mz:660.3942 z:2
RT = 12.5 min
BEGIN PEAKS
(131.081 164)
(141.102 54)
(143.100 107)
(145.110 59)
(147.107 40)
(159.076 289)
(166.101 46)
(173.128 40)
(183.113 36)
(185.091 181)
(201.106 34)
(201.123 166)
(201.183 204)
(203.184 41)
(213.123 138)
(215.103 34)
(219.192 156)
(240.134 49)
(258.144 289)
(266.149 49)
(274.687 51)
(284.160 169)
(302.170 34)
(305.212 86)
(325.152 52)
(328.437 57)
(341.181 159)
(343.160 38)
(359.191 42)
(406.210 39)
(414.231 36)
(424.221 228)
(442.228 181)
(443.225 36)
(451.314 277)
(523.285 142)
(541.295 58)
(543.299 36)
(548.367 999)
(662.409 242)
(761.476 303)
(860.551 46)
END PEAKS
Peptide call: SAVTTVVNPK(+304.21) (confident, 99%)
Mods: an iTRAQ 8-plex tag on K10 | Explained intensity: 67% | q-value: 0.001 | Source protein: Integrin beta (ITGB1, A0A344UYH3) | Residues: 770-779 | Order not shown by the fragments: S1-A2
Matched peaks:
m/z 131.081: a2
m/z 159.076: b2
m/z 173.128: internal VT-CO
m/z 183.113: internal VT-H2O
m/z 201.123: internal VT
m/z 240.134: b3-H2O
m/z 258.144: b3
m/z 284.160: internal VTT-H2O
m/z 302.170: internal VTT
m/z 305.212: intact tag
m/z 341.181: b4-H2O
m/z 359.191: b4
m/z 414.231: internal TVVN
m/z 442.228: b5-H2O
m/z 451.314: y1
m/z 541.295: b6-H2O
m/z 548.367: y2
m/z 662.409: y3
m/z 761.476: y4
m/z 860.551: y5

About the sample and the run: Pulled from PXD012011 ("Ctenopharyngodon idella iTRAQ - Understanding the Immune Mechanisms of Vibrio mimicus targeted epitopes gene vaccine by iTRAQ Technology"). The sample was sourced from Ctenopharyngodon idella. The proteins underwent trypsin digestion. Data acquired on Q Exactive.